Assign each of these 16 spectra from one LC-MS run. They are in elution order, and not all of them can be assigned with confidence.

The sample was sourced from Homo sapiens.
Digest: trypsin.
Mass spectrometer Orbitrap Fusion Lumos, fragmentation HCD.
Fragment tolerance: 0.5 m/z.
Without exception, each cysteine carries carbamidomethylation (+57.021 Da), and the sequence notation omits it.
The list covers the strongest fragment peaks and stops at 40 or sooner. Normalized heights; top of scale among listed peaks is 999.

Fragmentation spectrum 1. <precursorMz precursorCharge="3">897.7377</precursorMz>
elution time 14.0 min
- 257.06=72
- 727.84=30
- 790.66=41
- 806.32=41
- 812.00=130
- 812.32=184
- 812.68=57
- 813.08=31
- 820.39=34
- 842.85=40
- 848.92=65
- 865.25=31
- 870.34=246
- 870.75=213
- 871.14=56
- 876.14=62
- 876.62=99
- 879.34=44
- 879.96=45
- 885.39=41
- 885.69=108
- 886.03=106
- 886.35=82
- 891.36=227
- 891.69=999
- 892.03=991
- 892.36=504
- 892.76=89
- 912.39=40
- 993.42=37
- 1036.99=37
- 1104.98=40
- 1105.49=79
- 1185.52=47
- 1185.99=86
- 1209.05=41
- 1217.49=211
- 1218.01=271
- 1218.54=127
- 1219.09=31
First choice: QQPQHSSSSNGVKM(+15.99)ENDESAKEEK as its M+1 isotope [25%] or QQPQHSSSSNGVKM(+15.99)EN(+0.98)DESAKEEK [20%] or QQPQHSSSSN(+0.98)GVKM(+15.99)ENDESAKEEK [15%]
Either deamidation, or the instrument picked a heavier isotope.
Identified fragments (first sequence): 257.06 is b2; 812.32 is y22^3 or b15-H2O^2; 820.39 is y7; 891.69 is precursor-H2O^3; 1104.98 is y20^2; 1218.01 is y22^2

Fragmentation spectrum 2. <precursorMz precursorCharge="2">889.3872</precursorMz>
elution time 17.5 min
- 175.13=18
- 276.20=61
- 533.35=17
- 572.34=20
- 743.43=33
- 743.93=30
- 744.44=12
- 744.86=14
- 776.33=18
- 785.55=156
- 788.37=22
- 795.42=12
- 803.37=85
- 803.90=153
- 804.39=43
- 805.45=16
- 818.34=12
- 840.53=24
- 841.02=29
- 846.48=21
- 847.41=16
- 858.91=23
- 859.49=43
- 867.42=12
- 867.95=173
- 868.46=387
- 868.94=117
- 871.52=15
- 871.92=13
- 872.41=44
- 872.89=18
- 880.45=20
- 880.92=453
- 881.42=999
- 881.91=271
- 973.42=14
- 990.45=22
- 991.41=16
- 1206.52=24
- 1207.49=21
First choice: (+43.01)-EGRGESENAGTNQETR [35%]
Identified fragments: 175.13 is y1; 276.20 is y2; 533.35 is y4; 803.37 is y15^2; 859.49 is y8-NH3; 880.45 is precursor-H2O^2; 990.45 is y9; 991.41 is y9 13C; 1206.52 is y11; 1207.49 is y11 13C

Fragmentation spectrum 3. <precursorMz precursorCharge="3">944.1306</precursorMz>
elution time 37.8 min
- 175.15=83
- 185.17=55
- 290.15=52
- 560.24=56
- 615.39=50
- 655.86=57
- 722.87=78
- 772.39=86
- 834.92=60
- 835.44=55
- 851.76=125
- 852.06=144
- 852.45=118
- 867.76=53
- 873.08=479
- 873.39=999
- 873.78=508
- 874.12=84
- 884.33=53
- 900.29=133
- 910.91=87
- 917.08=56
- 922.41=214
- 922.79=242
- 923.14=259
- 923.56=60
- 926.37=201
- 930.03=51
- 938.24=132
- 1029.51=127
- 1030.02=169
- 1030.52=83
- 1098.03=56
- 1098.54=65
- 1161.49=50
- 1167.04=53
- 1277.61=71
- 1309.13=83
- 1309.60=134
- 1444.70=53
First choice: VLPGMHHPIQM(+15.99)KPADSEKNNAVEDR as its M+1 isotope [80%] or VLPGMHHPIQ(+0.98)M(+15.99)KPADSEKNNAVEDR [5%]
Identified fragments (first sequence): 175.15 is y1; 185.17 is a2; 290.15 is y2; 722.87 is y13^2; 772.39 is b7; 873.39 is y23^3; 910.91 is y24^3; 1029.51 is y18^2; 1098.03 is y19^2; 1161.49 is y10; 1167.04 is y20^2; 1309.60 is y23^2; 1444.70 is y13

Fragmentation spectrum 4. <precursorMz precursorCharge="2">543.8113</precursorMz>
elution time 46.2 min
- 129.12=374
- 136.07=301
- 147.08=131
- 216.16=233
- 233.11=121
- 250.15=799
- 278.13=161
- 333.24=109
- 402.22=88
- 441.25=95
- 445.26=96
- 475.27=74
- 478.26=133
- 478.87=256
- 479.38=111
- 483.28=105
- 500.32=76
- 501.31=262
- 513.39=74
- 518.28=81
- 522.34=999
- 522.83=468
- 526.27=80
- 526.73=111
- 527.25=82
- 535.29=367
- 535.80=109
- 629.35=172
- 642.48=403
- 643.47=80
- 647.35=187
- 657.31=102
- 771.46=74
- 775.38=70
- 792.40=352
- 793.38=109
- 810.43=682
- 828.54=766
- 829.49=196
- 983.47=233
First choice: (+43.01)-SKGEPVISVK [75%] or SK(+43.01)GEPVISVK [10%]
The peaks do not settle the modification site.
Identified fragments (first sequence): 129.12 is y1-H2O; 147.08 is y1; 333.24 is y3; 445.26 is b4; 478.87 is y9^2; 535.29 is precursor-H2O^2; 642.48 is y6; 643.47 is y6 13C; 771.46 is y7; 828.54 is y8; 829.49 is y8 13C

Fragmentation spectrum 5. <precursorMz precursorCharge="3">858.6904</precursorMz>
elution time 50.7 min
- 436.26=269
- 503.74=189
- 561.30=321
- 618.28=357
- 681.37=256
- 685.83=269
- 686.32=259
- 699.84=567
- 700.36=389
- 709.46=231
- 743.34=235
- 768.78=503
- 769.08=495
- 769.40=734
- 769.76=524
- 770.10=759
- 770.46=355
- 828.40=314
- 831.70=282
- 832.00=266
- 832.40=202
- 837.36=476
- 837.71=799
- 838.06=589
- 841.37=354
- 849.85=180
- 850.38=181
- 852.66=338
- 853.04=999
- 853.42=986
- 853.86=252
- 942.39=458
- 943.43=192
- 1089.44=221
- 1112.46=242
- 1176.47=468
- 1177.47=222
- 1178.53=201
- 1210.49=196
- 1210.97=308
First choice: GPPSR(+14.02)GGHMDDGGYSM(+15.99)NFNMSSSR [35%]
Identified fragments: 436.26 is y4; 503.74 is b10^2; 561.30 is b11^2; 618.28 is b13^2; 681.37 is y6; 699.84 is b14^2; 743.34 is b15^2 or b8-NH3; 828.40 is y7; 853.04 is precursor-H2O^3; 942.39 is y8; 943.43 is y8 13C; 1089.44 is y9; 1176.47 is y10; 1177.47 is y10 13C; 1210.97 is y22^2

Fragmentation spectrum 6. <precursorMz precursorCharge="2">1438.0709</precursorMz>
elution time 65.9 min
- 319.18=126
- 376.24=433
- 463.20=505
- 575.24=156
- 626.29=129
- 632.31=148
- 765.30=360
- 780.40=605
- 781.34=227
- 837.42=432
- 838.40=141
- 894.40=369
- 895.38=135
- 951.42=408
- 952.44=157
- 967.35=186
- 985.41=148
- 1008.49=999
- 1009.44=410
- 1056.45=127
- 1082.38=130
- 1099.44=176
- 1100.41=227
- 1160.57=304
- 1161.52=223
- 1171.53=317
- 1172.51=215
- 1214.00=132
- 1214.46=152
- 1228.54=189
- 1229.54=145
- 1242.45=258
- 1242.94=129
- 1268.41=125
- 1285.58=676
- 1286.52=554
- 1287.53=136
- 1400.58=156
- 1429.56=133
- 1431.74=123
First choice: GGGGYGGSGDGYN(+0.98)GFGNDGGYGGGGPGYSGGSR [65%] or GGGGYGGSGDGYNGFGNDGGYGGGGPGYSGGSR as its M+1 isotope [20%] or GGGGYGGSGDGYNGFGN(+0.98)DGGYGGGGPGYSGGSR [10%]
Identified fragments (first sequence): 319.18 is y3; 376.24 is y4; 463.20 is y5; 575.24 is b8-H2O; 626.29 is y6; 632.31 is b9-H2O; 765.30 is b10; 780.40 is y8; 781.34 is y8 13C; 837.42 is y9; 838.40 is y9 13C; 894.40 is y10; 895.38 is y10 13C; 951.42 is y11; 952.44 is y11 13C; 967.35 is b12-H2O; 985.41 is b12; 1008.49 is y12; 1009.44 is y12 13C; 1082.38 is b13-H2O; 1100.41 is b13; 1171.53 is y13; 1172.51 is y13 13C; 1214.46 is y27^2; 1228.54 is y14; 1229.54 is y14 13C; 1242.45 is y28^2; 1285.58 is y15; 1286.52 is y15 13C; 1400.58 is y16

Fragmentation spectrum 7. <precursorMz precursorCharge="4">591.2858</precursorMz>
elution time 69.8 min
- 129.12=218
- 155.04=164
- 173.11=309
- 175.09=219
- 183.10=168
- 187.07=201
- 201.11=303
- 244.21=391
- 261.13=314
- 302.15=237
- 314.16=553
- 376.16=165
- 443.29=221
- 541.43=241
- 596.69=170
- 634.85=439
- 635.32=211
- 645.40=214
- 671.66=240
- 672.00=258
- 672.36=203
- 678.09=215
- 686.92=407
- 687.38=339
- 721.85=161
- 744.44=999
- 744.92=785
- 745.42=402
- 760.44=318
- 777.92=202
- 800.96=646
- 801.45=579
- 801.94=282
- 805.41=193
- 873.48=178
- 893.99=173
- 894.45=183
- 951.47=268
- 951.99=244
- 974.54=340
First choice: EAMEDGEIDGNKVTLDW(+15.99)AKPK [75%]
Identified fragments: 129.12 is y1-H2O; 173.11 is a2; 183.10 is b2-H2O; 201.11 is b2; 244.21 is y2; 314.16 is b3-H2O; 443.29 is y4; 596.69 is y16^3; 634.85 is y17^3; 645.40 is y5; 678.09 is y12-H2O^2 or y18^3; 686.92 is y12^2; 744.44 is y13^2; 760.44 is y6; 800.96 is y14^2; 873.48 is y7; 894.45 is y16^2; 951.47 is y17^2 or b17-H2O^2; 974.54 is y8

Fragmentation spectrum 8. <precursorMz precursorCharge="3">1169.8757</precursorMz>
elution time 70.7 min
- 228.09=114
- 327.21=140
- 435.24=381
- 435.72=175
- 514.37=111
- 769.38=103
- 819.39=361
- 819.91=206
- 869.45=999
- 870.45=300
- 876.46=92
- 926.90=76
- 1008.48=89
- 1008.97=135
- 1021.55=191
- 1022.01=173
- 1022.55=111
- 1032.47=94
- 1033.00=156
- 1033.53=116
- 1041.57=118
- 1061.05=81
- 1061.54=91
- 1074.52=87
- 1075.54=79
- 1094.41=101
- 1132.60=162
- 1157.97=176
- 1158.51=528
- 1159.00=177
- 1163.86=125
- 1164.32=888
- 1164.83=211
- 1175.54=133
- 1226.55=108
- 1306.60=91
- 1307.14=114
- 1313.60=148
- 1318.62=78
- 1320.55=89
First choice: LNVFKNDQDTW(+15.99)DYTNPNLSGQGDPGSNPNKR [35%]
Identified fragments: 228.09 is b2; 327.21 is b3; 435.24 is y8^2; 514.37 is y4; 819.39 is y16^2; 869.45 is y8; 870.45 is y8 13C; 876.46 is y17^2; 1008.97 is y19^2; 1032.47 is b17-H2O^2; 1041.57 is y10 or b17^2; 1061.54 is y28^3; 1074.52 is b9; 1094.41 is y29^3; 1132.60 is b19-H2O^2 or y30^3; 1157.97 is y21-H2O^2; 1163.86 is precursor-H2O^3; 1175.54 is b10; 1226.55 is y12; 1313.60 is y13; 1320.55 is b23^2

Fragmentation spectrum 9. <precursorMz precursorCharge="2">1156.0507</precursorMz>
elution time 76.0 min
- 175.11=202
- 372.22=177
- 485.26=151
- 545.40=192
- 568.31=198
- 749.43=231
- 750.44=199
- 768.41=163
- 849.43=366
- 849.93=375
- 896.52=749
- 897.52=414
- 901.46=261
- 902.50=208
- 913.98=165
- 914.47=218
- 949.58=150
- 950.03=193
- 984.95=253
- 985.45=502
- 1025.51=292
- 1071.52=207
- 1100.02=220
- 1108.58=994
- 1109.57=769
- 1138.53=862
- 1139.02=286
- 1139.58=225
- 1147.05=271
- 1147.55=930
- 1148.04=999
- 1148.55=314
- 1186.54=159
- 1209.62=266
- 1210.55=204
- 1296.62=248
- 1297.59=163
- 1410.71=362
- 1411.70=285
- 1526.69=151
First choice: IGGDAATTVN(+0.98)NSTPDFGFGGQKR [90%] or IGGDAATTVNN(+0.98)STPDFGFGGQKR [5%]
The peaks do not settle the modification site.
Identified fragments (first sequence): 175.11 is y1; 485.26 is b6; 545.40 is y5; 568.31 is b7-H2O; 749.43 is y7; 768.41 is b9-H2O; 896.52 is y8; 897.52 is y8 13C; 901.46 is b10; 913.98 is y17^2; 949.58 is y18^2; 985.45 is y19^2; 1108.58 is y10; 1109.57 is y10 13C; 1147.05 is precursor-H2O^2; 1148.04 is precursor-NH3^2; 1186.54 is b13-NH3; 1209.62 is y11; 1210.55 is y11 13C; 1296.62 is y12; 1297.59 is y12 13C; 1410.71 is y13; 1411.70 is y13 13C

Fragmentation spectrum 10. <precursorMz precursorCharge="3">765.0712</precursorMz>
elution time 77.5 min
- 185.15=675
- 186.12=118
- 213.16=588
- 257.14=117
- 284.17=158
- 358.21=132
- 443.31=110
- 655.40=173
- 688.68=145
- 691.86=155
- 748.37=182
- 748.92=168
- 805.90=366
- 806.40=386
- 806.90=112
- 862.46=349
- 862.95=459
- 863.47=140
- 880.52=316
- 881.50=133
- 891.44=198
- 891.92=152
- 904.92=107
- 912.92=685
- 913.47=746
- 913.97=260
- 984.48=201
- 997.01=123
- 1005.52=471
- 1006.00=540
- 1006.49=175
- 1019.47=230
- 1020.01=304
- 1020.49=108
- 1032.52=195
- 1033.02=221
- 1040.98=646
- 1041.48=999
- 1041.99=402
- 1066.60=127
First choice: none found

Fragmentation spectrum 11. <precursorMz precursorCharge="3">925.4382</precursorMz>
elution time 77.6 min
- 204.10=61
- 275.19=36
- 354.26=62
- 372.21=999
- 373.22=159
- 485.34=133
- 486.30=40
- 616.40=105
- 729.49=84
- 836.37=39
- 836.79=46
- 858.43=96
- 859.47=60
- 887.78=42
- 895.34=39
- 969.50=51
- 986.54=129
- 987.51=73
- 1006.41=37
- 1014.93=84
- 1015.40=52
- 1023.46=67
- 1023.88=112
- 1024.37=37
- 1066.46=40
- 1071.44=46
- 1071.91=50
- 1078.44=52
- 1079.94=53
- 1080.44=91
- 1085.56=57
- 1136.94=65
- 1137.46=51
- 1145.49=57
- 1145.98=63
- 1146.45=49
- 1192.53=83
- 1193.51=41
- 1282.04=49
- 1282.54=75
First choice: GGPPGQFHDNANGGQN(-17.03)GTVQEIMIPAGK [25%] or GGPPGQFHDNANGGQ(-17.03)NGTVQEIMIPAGK [5%] or GGPPGQFHDNAN(-17.03)GGQNGTVQEIMIPAGK [5%]
The peaks do not settle the modification site.
Identified fragments (first sequence): 204.10 is y2; 275.19 is y3; 354.26 is y4-H2O; 372.21 is y4; 373.22 is y4 13C; 485.34 is y5; 486.30 is y5 13C; 616.40 is y6; 729.49 is y7; 836.37 is b18-H2O^2; 858.43 is y8; 859.47 is y8 13C; 895.34 is b19^2; 969.50 is y9-NH3; 986.54 is y9; 987.51 is y9 13C; 1014.93 is b21-NH3^2 or b21-H2O^2; 1023.88 is b21^2; 1078.44 is b11; 1080.44 is b22^2; 1085.56 is y10; 1145.98 is b23^2; 1192.53 is b12; 1193.51 is b12 13C; 1282.04 is y25^2

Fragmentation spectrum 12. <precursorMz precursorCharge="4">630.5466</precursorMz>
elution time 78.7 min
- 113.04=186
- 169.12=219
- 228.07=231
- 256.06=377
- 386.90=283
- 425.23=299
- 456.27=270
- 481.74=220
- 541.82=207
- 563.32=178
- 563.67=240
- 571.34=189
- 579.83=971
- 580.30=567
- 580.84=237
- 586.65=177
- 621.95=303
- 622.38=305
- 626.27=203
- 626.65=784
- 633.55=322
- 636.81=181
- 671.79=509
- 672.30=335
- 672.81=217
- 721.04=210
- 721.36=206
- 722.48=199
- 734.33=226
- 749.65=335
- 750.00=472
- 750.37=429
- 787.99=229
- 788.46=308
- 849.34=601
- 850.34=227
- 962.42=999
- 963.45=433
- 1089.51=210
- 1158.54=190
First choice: R(+0.98)DSFDDRGPSLNPVLDYDHGSR [95%]
Identified fragments: 256.06 is b2-NH3; 425.23 is y7^2 or y11^3; 456.27 is y4; 481.74 is y8^2; 571.34 is y5; 579.83 is y10^2; 622.38 is b5; 626.27 is precursor-H2O^4; 633.55 is y17^3; 636.81 is y11^2; 671.79 is y18^3; 721.04 is b13-H2O^2 or y19^3; 734.33 is y6; 750.00 is y20^3; 788.46 is y21^3; 849.34 is y7; 850.34 is y7 13C; 962.42 is y8; 963.45 is y8 13C; 1158.54 is y10

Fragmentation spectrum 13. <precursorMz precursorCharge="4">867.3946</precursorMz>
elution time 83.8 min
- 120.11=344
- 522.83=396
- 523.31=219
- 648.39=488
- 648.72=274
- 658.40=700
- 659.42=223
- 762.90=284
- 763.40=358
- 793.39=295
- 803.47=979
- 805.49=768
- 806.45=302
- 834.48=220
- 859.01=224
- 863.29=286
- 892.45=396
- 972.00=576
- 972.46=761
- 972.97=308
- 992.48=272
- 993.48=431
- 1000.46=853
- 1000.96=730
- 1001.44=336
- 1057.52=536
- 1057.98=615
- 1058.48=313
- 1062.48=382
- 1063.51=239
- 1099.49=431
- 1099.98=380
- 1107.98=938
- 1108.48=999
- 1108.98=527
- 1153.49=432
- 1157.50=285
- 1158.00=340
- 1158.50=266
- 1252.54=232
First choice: RGSDELFSTCVTNGPFIM(+15.99)SSNSASAAN(+0.98)GNDSKK [95%]
Identified fragments: 120.11 is imm F; 523.31 is y16-H2O^3 or y11-H2O^2; 648.39 is y6; 648.72 is y19^3; 658.40 is b6; 659.42 is b6 13C; 762.90 is b14^2; 763.40 is y7; 793.39 is y16^2; 805.49 is b7; 806.45 is b7 13C; 834.48 is y8; 859.01 is y25^3; 863.29 is precursor-H2O^4; 892.45 is b8; 972.00 is y19^2; 992.48 is y10; 993.48 is b9; 1000.46 is y20^2; 1057.52 is y21^2; 1063.51 is y11; 1108.48 is y22^2; 1153.49 is b10; 1158.00 is y23^2; 1252.54 is b11

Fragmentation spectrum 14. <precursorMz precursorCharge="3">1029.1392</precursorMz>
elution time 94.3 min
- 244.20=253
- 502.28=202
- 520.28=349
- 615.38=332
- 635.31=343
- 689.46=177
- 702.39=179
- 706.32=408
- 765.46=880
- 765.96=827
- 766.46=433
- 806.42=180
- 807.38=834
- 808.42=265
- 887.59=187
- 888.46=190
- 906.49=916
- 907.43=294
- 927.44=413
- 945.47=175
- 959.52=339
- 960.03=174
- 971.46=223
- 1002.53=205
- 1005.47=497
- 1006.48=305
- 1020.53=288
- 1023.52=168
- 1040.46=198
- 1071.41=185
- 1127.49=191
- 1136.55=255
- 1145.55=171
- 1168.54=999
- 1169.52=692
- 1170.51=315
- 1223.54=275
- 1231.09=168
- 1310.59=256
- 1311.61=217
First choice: GSDELLSGSVLSSPNSNMSSMVVTAN(+0.98)GNDSK [95%]
Identified fragments: 502.28 is b5; 520.28 is y5; 615.38 is b6; 635.31 is y6; 702.39 is b7; 706.32 is y7; 765.96 is b16^2; 807.38 is y8; 808.42 is y8 13C; 888.46 is b18^2 or y9-H2O; 906.49 is y9; 907.43 is y9 13C; 927.44 is y18^2; 945.47 is b10; 1005.47 is y10; 1006.48 is y10 13C; 1023.52 is precursor-H2O^3; 1071.41 is y21^2; 1127.49 is b12-H2O; 1136.55 is y11; 1145.55 is b12; 1223.54 is y12; 1310.59 is y13; 1311.61 is y13 13C

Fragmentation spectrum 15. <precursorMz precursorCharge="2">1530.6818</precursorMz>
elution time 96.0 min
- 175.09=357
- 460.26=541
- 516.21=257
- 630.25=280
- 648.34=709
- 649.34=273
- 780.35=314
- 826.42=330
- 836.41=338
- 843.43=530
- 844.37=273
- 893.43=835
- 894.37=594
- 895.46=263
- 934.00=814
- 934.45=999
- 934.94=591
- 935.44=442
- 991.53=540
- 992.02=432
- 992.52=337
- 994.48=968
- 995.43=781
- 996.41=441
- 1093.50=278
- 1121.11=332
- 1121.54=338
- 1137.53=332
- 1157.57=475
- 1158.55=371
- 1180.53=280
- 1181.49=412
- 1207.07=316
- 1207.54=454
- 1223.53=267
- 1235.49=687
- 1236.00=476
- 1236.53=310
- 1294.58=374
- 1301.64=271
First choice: IGSSNMGPVGSGISGGMGSMNSVTGGMGMGLDR as its M+2 isotope [85%]
Identified fragments: 175.09 is y1; 460.26 is y4; 630.25 is b7-NH3; 648.34 is y6; 649.34 is y6 13C; 826.42 is b9-NH3; 836.41 is y8; 843.43 is b9; 844.37 is b9 13C; 893.43 is y9; 894.37 is y9 13C; 994.48 is y10; 995.43 is y10 13C; 1093.50 is y11; 1157.57 is b13; 1158.55 is b13 13C; 1180.53 is y12; 1294.58 is y13; 1301.64 is b15

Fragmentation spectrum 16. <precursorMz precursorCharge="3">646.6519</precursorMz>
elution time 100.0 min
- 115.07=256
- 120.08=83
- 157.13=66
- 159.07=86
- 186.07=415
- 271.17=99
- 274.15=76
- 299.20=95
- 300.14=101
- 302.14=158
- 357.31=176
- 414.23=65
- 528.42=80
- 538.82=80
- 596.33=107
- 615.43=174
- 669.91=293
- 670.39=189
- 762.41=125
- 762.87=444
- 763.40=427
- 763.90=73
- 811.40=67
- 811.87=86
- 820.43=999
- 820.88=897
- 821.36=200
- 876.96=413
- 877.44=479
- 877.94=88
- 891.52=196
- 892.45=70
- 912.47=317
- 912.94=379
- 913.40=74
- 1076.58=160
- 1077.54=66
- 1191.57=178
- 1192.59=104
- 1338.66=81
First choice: (+43.01)-AAIDWFDGKEFSGNPIK [85%]
Identified fragments: 115.07 is b1; 120.08 is imm F; 159.07 is imm W; 186.07 is b2; 271.17 is a3; 299.20 is b3; 357.31 is y3; 414.23 is b4; 528.42 is y5; 538.82 is y10^2; 596.33 is y11^2; 615.43 is y6; 669.91 is y12^2; 762.41 is y7; 762.87 is y13^2; 811.40 is y14-H2O^2; 820.43 is y14^2; 876.96 is y15^2; 891.52 is y8; 892.45 is y8 13C; 912.94 is y16^2; 1076.58 is y10; 1077.54 is y10 13C; 1191.57 is y11; 1192.59 is y11 13C; 1338.66 is y12